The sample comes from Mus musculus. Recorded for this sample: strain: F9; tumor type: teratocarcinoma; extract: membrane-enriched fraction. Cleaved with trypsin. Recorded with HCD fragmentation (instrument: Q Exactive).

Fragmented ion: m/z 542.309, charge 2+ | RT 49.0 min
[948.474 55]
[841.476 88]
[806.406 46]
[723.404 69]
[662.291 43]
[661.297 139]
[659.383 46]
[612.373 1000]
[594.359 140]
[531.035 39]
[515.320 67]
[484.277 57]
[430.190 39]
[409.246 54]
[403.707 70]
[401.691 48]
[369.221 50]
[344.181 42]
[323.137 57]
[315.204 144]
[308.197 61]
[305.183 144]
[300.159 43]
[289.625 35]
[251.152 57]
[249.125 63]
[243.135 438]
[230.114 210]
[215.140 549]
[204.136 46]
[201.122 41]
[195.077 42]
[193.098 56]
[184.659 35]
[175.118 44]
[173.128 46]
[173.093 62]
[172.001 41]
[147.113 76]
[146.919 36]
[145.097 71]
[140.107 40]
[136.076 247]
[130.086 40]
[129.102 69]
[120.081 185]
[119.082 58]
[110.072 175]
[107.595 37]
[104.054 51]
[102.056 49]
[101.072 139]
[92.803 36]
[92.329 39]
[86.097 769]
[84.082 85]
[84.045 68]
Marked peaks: 147.113 = y1, 204.136 = y2, 305.183 = y3, 515.320 = y5, 612.373 = y6, 841.476 = y8, 243.135 = b2, 344.181 = b3, 129.102 = y1-H2O, 130.086 = y1-NH3, 594.359 = y6-H2O, 723.404 = y7-NH3, 215.140 = a2, 230.114 = internal TQ, 308.197 = internal PPI, 409.246 = internal PPIT, 84.045 = imm E-H2O, 84.082 = imm K-NH3, 86.097 = imm L/I, 101.072 = imm Q, 102.056 = imm E
Top hit: LETQPPITGK (prob. 0.99)
Molecular formula: C48H82N12O16 | Calculated monoisotopic mass: 1082.5972 Da | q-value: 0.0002 | Taxon: Mus musculus